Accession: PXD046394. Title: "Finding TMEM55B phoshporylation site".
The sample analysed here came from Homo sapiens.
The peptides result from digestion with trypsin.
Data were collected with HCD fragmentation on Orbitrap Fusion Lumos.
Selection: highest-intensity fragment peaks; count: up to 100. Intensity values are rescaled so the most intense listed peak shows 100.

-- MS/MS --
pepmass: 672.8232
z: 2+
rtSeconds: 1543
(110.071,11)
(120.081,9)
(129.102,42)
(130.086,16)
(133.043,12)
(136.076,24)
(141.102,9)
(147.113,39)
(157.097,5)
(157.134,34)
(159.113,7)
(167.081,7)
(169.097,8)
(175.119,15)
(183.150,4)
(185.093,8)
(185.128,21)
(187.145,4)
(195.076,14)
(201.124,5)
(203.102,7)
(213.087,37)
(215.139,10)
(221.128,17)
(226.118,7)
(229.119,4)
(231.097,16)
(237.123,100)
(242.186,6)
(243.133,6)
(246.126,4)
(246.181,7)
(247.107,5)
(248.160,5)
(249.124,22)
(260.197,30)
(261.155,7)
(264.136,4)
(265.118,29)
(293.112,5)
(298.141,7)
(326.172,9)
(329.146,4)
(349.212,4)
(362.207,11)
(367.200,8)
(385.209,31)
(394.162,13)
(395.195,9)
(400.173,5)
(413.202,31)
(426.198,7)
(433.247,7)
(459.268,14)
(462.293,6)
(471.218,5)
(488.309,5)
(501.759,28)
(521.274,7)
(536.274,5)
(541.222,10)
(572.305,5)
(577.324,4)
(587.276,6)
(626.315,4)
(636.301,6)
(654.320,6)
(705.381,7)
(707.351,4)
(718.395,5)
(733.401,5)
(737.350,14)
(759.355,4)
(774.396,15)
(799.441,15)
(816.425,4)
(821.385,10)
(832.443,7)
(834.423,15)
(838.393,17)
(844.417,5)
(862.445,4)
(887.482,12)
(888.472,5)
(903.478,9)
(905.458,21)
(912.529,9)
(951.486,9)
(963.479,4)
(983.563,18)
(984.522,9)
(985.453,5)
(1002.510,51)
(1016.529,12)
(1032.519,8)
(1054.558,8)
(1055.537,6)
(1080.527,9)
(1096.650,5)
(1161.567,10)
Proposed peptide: TYELTTDNM[Oxidation]LK (99%)
Mods: oxidation on M9
Mass error: +2.9 ppm
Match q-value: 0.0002
From protein: E3 ubiquitin-protein ligase RNF213 (RNF213, Q63HN8)
Location: 2392-2402
Species: Homo sapiens
Order taken from the database: T1-Y2, N8-M9
Fragment matches:
mz,ion
237.123,a(2)
129.102,y(1)-H2O
147.113,y(1)
260.197,y(2)
265.118,b(2)
136.076,immonium Y
838.393,y(7)
130.086,y(1)-NH3
774.396,y(7)-CH4SO
737.350,y(6)
394.162,b(3)
1016.529,y(9)-CH4SO
887.482,y(8)-CH4SO
1080.527,y(9)
951.486,y(8)
521.274,y(4)
636.301,y(5)
242.186,y(2)-H2O
247.107,b(2)-H2O
572.305,y(5)-CH4SO
Further peaks fit a co-eluting peptide: ETLPAEQDLTTK (2+), giving b(2) 231.097, y(2) 248.160, y(4) 462.293, y(6) 705.381, y(7) 834.423, y(8) 905.458, y(9) 1002.510